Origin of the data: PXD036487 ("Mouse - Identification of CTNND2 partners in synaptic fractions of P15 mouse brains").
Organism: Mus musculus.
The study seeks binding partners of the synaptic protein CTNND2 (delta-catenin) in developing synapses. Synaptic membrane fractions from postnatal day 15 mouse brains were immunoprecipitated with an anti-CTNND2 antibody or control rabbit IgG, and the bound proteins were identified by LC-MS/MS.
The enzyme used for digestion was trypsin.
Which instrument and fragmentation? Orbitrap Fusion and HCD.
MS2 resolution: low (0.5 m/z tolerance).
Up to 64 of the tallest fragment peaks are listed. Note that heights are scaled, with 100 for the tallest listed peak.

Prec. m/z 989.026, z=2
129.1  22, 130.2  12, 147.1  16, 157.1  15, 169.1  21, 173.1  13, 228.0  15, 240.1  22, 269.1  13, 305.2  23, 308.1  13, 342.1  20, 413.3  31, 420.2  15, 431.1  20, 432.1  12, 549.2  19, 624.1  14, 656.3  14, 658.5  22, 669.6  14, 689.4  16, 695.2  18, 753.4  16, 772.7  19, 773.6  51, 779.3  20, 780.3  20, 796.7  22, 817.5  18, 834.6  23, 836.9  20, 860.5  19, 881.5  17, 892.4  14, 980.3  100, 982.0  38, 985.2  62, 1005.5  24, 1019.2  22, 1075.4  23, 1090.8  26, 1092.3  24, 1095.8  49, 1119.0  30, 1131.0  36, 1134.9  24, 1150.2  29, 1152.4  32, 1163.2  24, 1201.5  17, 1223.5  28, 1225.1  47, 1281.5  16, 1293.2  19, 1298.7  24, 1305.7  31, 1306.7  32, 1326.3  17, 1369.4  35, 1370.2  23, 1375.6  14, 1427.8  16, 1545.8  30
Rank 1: ISGLREPWYVVEKDGTK
Confidence: 90%
Other possibilities: none
Mods: none
Chemical formula: C90H141N23O27
Bonds covered: 7 of 16
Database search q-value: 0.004
Taxon: Mus musculus
Measured neutral mass: 1976.037 Da
Ion assignments:
* 980.3 = precursor-18^2
* 305.2 = y3
* 240.1 = b3-18
* 129.1 = y1-18
* 836.9 = b14^2
* 860.5 = y14^2
* 1201.5 = b10
* 753.4 = b7
* 147.1 = y1
* 420.2 = y4
* 656.3 = b6
* 173.1 = a2